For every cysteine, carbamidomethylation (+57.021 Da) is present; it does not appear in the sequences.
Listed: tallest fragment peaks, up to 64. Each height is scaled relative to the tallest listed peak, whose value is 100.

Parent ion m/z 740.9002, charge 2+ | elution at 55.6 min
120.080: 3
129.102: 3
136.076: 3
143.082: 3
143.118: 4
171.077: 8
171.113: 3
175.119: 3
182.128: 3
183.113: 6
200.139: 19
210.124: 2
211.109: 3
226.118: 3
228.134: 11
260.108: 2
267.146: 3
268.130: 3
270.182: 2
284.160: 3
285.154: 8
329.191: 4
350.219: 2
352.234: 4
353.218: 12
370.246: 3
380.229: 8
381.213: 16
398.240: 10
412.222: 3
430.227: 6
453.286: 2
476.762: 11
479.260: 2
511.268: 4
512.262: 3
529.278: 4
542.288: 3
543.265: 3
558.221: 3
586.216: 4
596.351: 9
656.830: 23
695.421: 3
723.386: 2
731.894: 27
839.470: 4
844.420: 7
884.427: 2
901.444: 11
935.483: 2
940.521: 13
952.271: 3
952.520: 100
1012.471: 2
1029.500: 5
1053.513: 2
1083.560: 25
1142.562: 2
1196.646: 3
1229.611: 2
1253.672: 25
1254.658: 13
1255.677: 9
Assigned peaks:
mz,ion
175.119,y1
329.191,y3
596.351,y6
695.421,y7
839.470,y9
952.520,y10
476.762,y10²⁺
1083.560,y11
542.288,y11²⁺
1196.646,y12
1253.672,y13
228.134,b2
285.154,b3
398.240,b4
529.278,b5
935.483,y10-NH3
210.124,b2-H2O
211.109,b2-NH3
267.146,b3-H2O
268.130,b3-NH3
380.229,b4-H2O
381.213,b4-NH3
511.268,b5-H2O
512.262,b5-NH3
200.139,a2
370.246,a4
731.894,p-H2O²⁺
143.082,int. P(ox)G-CO
143.118,int. GL-CO
171.077,int. P(ox)G
171.113,int. GL
270.182,int. VGL
Best hit: QVGLMP(ox)GSVGPIGPR 99%
Modified residues: oxidation on P6
Elemental formula: C64H109N19O19S
Theoretical neutral mass: 1479.7868 Da
Precursor mass error: -0.6 ppm
Cleavages seen: 9 of 14
Protein: Collagen type V alpha 2 chain (Col5a2, A0ABK0LY08)
Location: 209-223

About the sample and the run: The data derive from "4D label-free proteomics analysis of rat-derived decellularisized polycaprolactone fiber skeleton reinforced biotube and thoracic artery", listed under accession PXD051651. The sample derives from Rattus norvegicus. Sample conditions: material: decellularized polycaprolactone fiber reinforced biotube. The digestion used trypsin. Instrument used: Orbitrap Fusion. Fragmentation used: HCD.